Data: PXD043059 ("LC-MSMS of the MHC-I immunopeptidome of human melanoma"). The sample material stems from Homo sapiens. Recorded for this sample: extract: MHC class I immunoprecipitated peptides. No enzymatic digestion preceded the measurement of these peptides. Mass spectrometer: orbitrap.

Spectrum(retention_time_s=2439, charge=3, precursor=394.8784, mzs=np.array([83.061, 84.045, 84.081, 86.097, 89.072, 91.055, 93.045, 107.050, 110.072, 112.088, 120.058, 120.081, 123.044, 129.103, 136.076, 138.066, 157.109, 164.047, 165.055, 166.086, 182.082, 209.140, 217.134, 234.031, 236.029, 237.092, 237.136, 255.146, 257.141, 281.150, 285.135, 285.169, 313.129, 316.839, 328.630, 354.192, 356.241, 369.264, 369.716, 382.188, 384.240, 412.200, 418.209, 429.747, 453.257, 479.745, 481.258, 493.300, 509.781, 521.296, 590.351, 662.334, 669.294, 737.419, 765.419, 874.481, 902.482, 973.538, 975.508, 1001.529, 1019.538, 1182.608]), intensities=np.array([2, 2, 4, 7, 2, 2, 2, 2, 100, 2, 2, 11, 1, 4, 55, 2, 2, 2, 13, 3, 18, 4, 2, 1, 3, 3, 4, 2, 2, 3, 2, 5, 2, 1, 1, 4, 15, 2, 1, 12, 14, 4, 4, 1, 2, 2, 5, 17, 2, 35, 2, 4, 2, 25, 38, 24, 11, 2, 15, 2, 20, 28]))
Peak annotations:
* 110.072 = Imm-H
* 136.076 = Imm-Y
* 765.419 = b6+
* 521.296 = b4+
* 737.419 = a6+
* 874.481 = a7+
* 182.082 = y1+
* 493.300 = a4+
* 356.241 = a3+
* 384.240 = b3+
* 382.188 = int. HPF
* 902.482 = b7+
* 120.081 = Imm-F
* 285.169 = b2+
* 481.258 = int. VHPF
* 237.136 = int. VH
* 662.334 = y5+
* 209.140 = int. VH-CO
* 418.209 = y3+
* 281.150 = y2+
* 285.135 = int. FH
* 84.045 = Imm-Q-NH3
* 112.088 = Imm-R-NH3
* 257.141 = int. FH-CO
* 1001.529 = b8+
First choice: RQVHPFHVY
Assignment confidence: 0.99
Also possible: -
Chemical formula: C56H79N17O12 | Explained intensity: 73% | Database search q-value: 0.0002 | Taxon: Homo sapiens | Measured neutral mass: 1181.613 Da | Order taken from the database: R1-Q2, P5-F6